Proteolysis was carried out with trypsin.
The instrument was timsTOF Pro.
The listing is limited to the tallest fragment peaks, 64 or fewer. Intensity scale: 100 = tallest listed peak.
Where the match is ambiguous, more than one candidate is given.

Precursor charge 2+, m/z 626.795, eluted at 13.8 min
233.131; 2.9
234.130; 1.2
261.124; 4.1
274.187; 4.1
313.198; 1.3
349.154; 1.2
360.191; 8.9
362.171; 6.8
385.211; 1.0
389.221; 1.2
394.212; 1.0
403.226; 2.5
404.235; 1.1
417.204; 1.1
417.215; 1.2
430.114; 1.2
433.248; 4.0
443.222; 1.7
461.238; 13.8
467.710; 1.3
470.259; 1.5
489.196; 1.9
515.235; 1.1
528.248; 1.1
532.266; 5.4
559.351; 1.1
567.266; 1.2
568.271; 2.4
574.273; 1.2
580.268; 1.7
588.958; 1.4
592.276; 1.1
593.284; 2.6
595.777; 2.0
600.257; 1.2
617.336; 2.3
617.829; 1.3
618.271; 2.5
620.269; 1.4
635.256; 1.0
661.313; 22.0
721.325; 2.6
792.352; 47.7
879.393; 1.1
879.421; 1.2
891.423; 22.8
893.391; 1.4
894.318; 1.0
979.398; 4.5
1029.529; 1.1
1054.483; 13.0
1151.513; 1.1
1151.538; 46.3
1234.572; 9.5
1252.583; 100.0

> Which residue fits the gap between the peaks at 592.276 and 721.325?
Subtraction gives 129.049, which matches the residue mass of glutamate (E) (129.043).

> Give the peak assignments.
y2 +VR 274.187, y3 +E 403.226, y4 +E 532.266, y5 +E 661.313, y6 +M 792.352, y7 +V 891.423, y8 +Y 1054.483, y9 +P 1151.538, b3 +TPY 362.171, b4 +V 461.238, b5 +M 592.276, b6 +E 721.325, b8 +EE 979.398, y9-H2O++ 567.266, b4-H2O 443.222, b5-H2O 574.273, precursor 1252.583, internal PY 261.124, internal PYV 360.191, internal VMEE 489.196, internal PYVME 620.269

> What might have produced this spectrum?
TPYVMEEEVR - firm

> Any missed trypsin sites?
No, none.

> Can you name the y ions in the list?
y2, y3, y4, y5, y6, y7, y8 and y9.

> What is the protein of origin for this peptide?
ExsB family protein (Amuc_1595, B2ULM8), residues 55 to 64.

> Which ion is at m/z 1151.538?
The ion at m/z 1151.538 is y9, corresponding to the last 9 residues (PYVMEEEVR), charge 1+.